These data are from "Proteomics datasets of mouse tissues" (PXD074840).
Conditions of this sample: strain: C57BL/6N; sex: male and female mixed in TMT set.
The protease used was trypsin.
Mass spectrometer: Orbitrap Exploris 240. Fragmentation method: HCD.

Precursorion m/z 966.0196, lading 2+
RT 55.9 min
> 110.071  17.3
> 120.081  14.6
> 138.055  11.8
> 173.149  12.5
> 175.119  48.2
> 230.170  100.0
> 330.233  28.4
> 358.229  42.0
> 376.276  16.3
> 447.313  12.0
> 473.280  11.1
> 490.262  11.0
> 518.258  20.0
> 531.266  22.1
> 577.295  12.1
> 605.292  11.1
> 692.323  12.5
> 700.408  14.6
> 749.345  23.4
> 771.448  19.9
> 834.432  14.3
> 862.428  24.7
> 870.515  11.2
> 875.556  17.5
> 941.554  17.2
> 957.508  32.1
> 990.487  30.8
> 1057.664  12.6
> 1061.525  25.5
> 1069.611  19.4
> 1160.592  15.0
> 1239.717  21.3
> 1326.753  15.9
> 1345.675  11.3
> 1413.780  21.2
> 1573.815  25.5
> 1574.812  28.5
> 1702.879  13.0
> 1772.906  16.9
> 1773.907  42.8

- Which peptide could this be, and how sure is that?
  {"(tmt)-QC(cam)SSGLQAVANIAGGIR": "very strong"}

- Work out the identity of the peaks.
  y1 = 175.119; tag ion = 230.170; a1 = 330.233; b1 = 358.229; y5 = 473.280; a2 = 490.262; b2 = 518.258; a3 = 577.295; b3 = 605.292; b4 = 692.323; y7 = 700.408; b5 = 749.345; y8 = 771.448; a6 = 834.432; b6 = 862.428; y9 = 870.515; y10 = 941.554; precursor-NH3 2+ = 957.508; b7 = 990.487; b8 = 1061.525; y11 = 1069.611; b9 = 1160.592; y13 = 1239.717; y14 = 1326.753; b11 = 1345.675; y15 = 1413.780; y16 = 1573.815; y16 M+1 = 1574.812

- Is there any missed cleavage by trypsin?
  No missed cleavages.

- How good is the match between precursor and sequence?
  Error -0.6 ppm vs. calculated m/z 966.0201.